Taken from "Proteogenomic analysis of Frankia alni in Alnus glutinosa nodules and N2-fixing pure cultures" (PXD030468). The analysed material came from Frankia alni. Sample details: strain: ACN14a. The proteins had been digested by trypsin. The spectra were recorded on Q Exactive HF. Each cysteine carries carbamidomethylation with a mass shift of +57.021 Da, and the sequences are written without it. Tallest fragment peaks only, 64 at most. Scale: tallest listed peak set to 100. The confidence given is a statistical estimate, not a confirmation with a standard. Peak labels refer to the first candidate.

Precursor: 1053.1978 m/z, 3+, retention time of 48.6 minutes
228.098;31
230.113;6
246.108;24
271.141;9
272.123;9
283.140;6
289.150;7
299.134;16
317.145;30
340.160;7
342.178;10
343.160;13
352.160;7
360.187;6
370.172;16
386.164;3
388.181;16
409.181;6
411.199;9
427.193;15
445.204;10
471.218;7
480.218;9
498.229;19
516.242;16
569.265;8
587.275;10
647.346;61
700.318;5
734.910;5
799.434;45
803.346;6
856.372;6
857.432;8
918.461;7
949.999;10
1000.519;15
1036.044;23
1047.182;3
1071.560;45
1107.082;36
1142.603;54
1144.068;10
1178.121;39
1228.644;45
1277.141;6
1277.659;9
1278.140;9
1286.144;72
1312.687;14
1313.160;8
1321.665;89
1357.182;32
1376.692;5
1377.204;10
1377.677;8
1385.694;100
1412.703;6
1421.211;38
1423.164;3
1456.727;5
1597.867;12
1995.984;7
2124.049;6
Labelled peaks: 228.098 b3-H2O | 230.113 int. SAA | 246.108 b3 | 271.141 int. AAAG | 272.123 int. GVD | 289.150 a4 | 299.134 b4-H2O | 317.145 b4 | 360.187 a5 | 370.172 b5-H2O | 388.181 b5 | 427.193 b6-H2O | 445.204 b6 | 498.229 b7-H2O | 516.242 b7 | 569.265 b8-H2O | 587.275 b8 | 647.346 y7 | 734.910 y15(2+) | 799.434 y16(2+) | 803.346 b10 | 856.372 b11-H2O | 918.461 y10 | 949.999 y19(2+) | 1000.519 y20(2+) | 1036.044 y21(2+) | 1047.182 precursor-H2O(3+) | 1071.560 y22(2+) | 1107.082 y23(2+) | 1142.603 y24(2+) | 1178.121 y25(2+) | 1228.644 y26(2+) | 1277.141 y27-H2O(2+) | 1277.659 y27-NH3(2+) | 1286.144 y27(2+) | 1312.687 y28-H2O(2+) | 1313.160 y28-NH3(2+) | 1321.665 y28(2+) | 1357.182 y29(2+) | 1376.692 y30-H2O(2+) | 1377.204 y30-NH3(2+) | 1385.694 y30(2+) | 1412.703 y31-NH3(2+) | 1421.211 y31(2+) | 1456.727 y32(2+) | 1597.867 y16 | 2124.049 b24-NH3
Proposed peptide: SSAAAGAADTAAAAATSVDERPVVVGVDGSAGSLR, 0.99
Modified residues: none
Chemical formula: C129H217N41O51
Precursor mass error: +2.2 ppm
Share of listed intensity explained: 89%
Bond coverage: 18 of 34
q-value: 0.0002
Species: Frankia alni
Neutral mass: 3156.572 Da
Order not fixed by the main ion series: S1-A3, S17-D19, R21-V25, G26-D28, G29-R35